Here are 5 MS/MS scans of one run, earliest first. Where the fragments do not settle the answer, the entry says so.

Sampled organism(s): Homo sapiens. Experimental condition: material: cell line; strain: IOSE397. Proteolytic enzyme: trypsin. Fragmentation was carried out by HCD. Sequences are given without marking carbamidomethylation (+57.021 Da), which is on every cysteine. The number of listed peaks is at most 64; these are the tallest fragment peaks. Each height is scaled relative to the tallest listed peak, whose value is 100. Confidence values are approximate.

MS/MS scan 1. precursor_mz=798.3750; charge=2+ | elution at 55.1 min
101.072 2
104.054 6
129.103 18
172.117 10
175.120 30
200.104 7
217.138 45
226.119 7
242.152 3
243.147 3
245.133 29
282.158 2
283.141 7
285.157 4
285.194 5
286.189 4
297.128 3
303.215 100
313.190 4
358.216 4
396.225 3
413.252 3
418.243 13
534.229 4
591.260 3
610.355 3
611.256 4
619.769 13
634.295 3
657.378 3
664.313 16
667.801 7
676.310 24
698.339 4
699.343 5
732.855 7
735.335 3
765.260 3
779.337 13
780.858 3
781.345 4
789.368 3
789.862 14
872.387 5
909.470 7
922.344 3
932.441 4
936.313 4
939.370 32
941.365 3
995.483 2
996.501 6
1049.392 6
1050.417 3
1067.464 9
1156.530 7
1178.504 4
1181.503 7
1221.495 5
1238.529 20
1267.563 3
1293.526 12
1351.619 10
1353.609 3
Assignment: not identified
Part of the spectrum fits: AGALQCSPSDAYTKK/2 at m/z 798.89, with 200.104 b(3); 610.355 y(5); 872.387 b(9); 909.470 y(8); 996.501 y(9); 1156.530 y(10)

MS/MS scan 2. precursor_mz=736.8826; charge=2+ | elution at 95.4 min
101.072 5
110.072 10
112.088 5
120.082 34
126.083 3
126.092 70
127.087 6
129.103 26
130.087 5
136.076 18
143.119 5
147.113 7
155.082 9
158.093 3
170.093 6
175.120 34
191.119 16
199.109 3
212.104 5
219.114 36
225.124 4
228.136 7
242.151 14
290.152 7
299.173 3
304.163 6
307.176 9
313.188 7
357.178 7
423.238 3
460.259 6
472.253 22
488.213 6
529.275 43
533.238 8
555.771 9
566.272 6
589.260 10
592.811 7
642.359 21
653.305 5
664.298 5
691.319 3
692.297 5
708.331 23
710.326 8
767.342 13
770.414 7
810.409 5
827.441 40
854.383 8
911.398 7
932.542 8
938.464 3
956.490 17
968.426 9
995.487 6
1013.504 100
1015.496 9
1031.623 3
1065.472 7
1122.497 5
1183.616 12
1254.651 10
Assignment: FAAK(ac)GEGQLGPAER [very high, 99%]
Fragment annotation: 175.120 y(1); 304.163 y(2); 472.253 y(4); 529.275 y(5); 642.359 y(6); 770.414 y(7); 827.441 y(8); 956.490 y(9); 1013.504 y(10); 1183.616 y(11); 1254.651 y(12); 219.114 b(2); 290.152 b(3); 460.259 b(4); 158.093 y(1)-NH3; 810.409 y(8)-NH3; 995.487 y(10)-H2O; 191.119 a(2); 127.087 internal-GP-CO; 155.082 internal-GP; 228.136 internal-K(ac)G; 242.151 internal-AK(ac); 299.173 internal-AK(ac)G; 313.188 internal-AAK(ac); 357.178 internal-K(ac)GE; 101.072 imm Q; 112.088 imm R-NH3; 120.082 imm F; 126.092 imm K(ac)-NH3; 143.119 imm K(ac)

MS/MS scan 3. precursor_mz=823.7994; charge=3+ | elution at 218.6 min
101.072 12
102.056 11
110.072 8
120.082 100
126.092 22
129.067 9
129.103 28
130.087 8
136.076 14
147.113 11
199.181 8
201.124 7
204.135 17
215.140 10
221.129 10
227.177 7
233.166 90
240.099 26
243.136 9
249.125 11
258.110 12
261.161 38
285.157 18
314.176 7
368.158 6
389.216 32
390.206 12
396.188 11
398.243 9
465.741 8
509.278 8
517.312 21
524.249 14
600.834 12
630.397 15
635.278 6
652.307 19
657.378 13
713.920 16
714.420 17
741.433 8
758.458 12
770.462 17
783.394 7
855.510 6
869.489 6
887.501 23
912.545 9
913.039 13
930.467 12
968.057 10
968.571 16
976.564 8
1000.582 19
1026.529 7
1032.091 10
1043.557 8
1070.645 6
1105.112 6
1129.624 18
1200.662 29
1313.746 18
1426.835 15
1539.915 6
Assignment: FLEQQNK(ac)ILLAELEQLKGQGK [very high, 99%]
Fragment annotation: 147.113 y(1); 204.135 y(2); 389.216 y(4); 517.312 y(5); 630.397 y(6); 758.458 y(7); 887.501 y(8); 1000.582 y(9); 1129.624 y(10); 1200.662 y(11); 600.834 y(11)++; 1313.746 y(12); 657.378 y(12)++; 1426.835 y(13); 713.920 y(13)++; 1539.915 y(14); 770.462 y(14)++; 855.510 y(15)++; 912.545 y(16)++; 976.564 y(17)++; 1105.112 y(19)++; 261.161 b(2); 390.206 b(3); 930.467 b(7); 465.741 b(7)++; 1043.557 b(8); 129.103 y(1)-H2O; 130.087 y(1)-NH3; 741.433 y(7)-NH3; 869.489 y(8)-H2O; 968.057 y(17)-NH3++; 1026.529 b(8)-NH3; 1032.091 b(17)-H2O++; 233.166 a(2); 199.181 internal-IL-CO; 215.140 internal-LE-CO; 227.177 internal-IL; 240.099 internal-EQ-H2O; 243.136 internal-LE; 258.110 internal-EQ; 285.157 internal-NK(ac); 398.243 internal-NK(ac)I; 101.072 imm Q; 102.056 imm E; 120.082 imm F; 126.092 imm K(ac)-NH3; 714.420 y(13)++ iso1; 913.039 y(16)++ iso1

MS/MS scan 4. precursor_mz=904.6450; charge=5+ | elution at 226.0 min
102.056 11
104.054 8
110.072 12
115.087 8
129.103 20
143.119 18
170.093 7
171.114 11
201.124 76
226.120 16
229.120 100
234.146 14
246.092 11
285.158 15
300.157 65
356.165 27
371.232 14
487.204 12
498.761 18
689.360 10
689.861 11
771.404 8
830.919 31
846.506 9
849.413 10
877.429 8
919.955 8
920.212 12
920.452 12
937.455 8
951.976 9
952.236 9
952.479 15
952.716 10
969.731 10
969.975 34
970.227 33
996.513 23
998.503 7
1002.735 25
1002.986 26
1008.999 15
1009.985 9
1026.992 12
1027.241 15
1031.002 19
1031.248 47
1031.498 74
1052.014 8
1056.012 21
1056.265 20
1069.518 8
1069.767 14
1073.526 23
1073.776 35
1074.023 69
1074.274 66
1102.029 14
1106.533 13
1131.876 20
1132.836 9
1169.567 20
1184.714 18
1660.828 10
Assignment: VEAVNMAEGIIHDTETKMEEFKDQLPADECNKLKEEISK [low, 60%]
Fragment annotation: 234.146 y(2); 689.360 y(11)++; 1660.828 y(14); 830.919 y(14)++; 1008.999 y(17)++; 229.120 b(2); 300.157 b(3); 919.955 b(17)++; 129.103 y(1)-H2O; 201.124 a(2); 285.158 internal-AVN; 371.232 internal-LKE; 102.056 imm E; 104.054 imm M; 110.072 imm H; 689.861 y(11)++ iso1; 920.452 b(17)++ iso1

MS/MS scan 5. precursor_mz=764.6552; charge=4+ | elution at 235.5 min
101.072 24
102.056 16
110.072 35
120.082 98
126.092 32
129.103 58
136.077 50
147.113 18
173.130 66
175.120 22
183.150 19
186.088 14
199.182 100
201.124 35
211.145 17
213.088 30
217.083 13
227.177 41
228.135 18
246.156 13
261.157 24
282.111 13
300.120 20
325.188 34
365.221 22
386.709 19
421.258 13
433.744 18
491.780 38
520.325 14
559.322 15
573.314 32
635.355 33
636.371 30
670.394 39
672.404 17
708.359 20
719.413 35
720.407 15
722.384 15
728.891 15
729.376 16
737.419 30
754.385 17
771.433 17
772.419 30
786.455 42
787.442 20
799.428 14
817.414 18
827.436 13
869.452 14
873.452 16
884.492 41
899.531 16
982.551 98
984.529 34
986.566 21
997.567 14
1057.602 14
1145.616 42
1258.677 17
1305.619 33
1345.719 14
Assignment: (ac)-LIPDSIGKDIEKACQSIYPLHDVFVR [high, 90%]
Fragment annotation: 175.120 y(1); 421.258 y(3); 520.325 y(4); 635.355 y(5); 772.419 y(6); 386.709 y(6)++; 982.551 y(8); 491.780 y(8)++; 1145.616 y(9); 573.314 y(9)++; 1345.719 y(11); 817.414 y(13)++; 728.891 y(12)-NH3++; 720.407 b(7)-H2O; 282.111 internal-PDS-H2O; 300.120 internal-PDS; 101.072 imm Q; 102.056 imm E; 110.072 imm H; 120.082 imm F; 136.077 imm Y